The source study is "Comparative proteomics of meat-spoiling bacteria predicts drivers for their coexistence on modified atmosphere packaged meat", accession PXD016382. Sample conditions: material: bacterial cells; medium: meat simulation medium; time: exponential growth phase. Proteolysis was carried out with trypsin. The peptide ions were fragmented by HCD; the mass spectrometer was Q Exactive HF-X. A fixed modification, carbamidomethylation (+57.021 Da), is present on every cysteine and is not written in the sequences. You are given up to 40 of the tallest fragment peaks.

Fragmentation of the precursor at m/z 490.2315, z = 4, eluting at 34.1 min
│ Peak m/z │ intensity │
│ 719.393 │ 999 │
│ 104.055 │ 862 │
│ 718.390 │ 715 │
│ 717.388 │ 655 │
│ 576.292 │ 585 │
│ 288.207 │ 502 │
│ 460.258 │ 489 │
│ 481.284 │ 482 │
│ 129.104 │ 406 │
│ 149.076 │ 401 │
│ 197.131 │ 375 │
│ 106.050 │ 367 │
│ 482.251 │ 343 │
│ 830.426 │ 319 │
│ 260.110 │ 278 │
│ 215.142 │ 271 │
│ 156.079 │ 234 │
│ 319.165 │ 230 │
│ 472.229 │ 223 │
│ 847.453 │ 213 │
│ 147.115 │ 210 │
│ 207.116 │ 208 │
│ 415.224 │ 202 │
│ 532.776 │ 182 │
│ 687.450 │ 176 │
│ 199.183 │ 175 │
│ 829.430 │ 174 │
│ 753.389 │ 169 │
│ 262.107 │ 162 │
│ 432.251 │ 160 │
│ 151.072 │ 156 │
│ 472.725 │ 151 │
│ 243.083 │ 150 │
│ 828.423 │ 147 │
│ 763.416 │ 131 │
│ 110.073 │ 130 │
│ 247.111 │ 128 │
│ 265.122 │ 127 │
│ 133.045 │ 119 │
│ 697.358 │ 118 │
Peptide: LTFHGICQECQENGKH [tentative]
Neutral mass: 1956.897 Da
Fragment annotation:
156.079 y1
215.142 b2
197.131 b2-H2O
110.073 immonium H